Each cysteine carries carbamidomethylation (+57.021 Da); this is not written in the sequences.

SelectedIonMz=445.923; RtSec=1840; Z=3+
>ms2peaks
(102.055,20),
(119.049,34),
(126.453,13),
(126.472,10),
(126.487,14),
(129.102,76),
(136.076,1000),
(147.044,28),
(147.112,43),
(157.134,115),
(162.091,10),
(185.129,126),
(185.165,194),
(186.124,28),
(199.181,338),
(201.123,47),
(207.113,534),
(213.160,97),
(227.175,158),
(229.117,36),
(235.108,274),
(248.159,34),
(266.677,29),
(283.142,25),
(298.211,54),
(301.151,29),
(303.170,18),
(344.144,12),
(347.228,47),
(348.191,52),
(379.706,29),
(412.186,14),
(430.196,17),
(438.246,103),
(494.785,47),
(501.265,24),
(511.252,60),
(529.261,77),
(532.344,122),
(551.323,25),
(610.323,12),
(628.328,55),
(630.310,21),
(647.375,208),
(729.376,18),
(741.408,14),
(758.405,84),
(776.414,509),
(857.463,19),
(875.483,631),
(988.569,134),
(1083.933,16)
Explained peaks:
| m/z | ion |
|---|---|
| 147.112 | y1 |
| 248.159 | y2 |
| 347.228 | y3 |
| 532.344 | y5 |
| 266.677 | y5^2+ |
| 647.375 | y6 |
| 776.414 | y7 |
| 875.483 | y8 |
| 438.246 | y8^2+ |
| 988.569 | y9 |
| 494.785 | y9^2+ |
| 551.323 | y10^2+ |
| 235.108 | b2 |
| 348.191 | b3 |
| 129.102 | y1-H2O |
| 758.405 | y7-H2O |
| 379.706 | y7-H2O^2+ |
| 857.463 | y8-H2O |
| 207.113 | a2 |
| 157.134 | int AI-CO |
| 185.129 | int AI |
| 185.165 | int IV-CO |
| 186.124 | int GK |
| 199.181 | int II-CO |
| 201.123 | int VT |
| 213.160 | int IV |
| 227.175 | int II |
| 229.117 | int VE |
| 298.211 | int AII |
| 301.151 | int DGK |
| 344.144 | int VED |
| 430.196 | int EDGK |
| 102.055 | immonium E |
| 136.076 | immonium Y |
Top hit: YAIIVEDGKVTK [almost certain, 99%]
PTMs: none | Matched intensity: 92% | Taxon: Sordaria macrospora | Order taken from the database: Y1-A2, G8-K9

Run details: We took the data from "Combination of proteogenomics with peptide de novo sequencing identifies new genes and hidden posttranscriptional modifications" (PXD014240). Species: Sordaria macrospora. The enzyme used for digestion was trypsin.